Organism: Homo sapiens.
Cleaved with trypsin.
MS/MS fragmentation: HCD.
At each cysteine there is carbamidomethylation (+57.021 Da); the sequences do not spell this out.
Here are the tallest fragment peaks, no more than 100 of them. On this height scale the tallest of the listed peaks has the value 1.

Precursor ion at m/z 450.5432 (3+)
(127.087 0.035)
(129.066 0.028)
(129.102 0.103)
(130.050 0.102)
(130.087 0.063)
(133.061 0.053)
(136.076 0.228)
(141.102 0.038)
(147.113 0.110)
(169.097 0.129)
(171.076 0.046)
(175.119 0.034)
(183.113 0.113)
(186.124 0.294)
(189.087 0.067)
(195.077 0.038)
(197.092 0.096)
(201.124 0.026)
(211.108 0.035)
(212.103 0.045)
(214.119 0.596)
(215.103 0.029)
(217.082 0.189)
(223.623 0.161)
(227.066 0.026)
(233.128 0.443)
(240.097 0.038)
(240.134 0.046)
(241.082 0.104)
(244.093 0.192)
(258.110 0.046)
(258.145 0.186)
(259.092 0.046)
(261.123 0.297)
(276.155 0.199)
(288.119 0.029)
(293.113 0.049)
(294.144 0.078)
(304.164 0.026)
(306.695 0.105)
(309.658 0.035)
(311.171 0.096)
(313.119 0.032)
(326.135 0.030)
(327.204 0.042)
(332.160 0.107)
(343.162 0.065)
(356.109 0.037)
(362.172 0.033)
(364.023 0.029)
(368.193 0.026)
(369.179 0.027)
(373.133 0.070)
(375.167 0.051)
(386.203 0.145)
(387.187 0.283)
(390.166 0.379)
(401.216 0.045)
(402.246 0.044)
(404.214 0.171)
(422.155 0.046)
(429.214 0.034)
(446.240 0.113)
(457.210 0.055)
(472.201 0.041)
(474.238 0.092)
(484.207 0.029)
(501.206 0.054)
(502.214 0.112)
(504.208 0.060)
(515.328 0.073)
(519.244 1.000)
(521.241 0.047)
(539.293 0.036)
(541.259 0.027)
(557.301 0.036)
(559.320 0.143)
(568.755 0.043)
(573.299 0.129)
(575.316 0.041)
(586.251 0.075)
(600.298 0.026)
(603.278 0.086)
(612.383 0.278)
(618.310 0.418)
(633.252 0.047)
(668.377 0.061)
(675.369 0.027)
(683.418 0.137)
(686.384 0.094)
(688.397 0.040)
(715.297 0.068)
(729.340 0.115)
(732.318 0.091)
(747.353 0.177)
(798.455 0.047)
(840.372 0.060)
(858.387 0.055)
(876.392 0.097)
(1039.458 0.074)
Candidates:
* VNPYEEVDQEK - very strong, 99%
Modified residues: none
Formula: C58H88N14O23
Calculated monoisotopic mass: 1348.6147 Da
Share of listed intensity explained: 70%
Cleavages seen: 9 of 10
Protein match: Mitochondrial genome maintenance exonuclease 1 (MGME1, Q9BQP7)
Species: Homo sapiens
Peak identities:
y1-H2O: 129.102
y1-NH3: 130.087
imm(Y): 136.076
y1: 147.113
a2: 186.124
b2-NH3: 197.092
internal NP: 212.103
b2: 214.119
internal VD: 215.103
internal PY-CO: 233.128
internal QE-H2O: 240.097
internal EE-H2O: 241.082
internal DQ: 244.093
internal QE: 258.110
y2-H2O: 258.145
internal EE: 259.092
internal PY: 261.123
y2: 276.155
internal YE: 293.113
b3-NH3: 294.144
y5++: 309.658
b3: 311.171
internal VDQ: 343.162
internal DQE: 373.133
internal NPY: 375.167
y3-H2O: 386.203
y3-NH3: 387.187
internal PYE: 390.166
y3: 404.214
internal YEE: 422.155
a4: 446.240
b4-NH3: 457.210
internal EVDQ: 472.201
b4: 474.238
y4-NH3: 502.214
internal NPYE: 504.208
y4: 519.244
y9++: 568.755
b5-NH3: 586.251
y5-H2O: 600.298
b5: 603.278
y5: 618.310
b6-NH3: 715.297
y6-H2O: 729.340
b6: 732.318
y6: 747.353
y7-H2O: 858.387
y7: 876.392
y8: 1039.458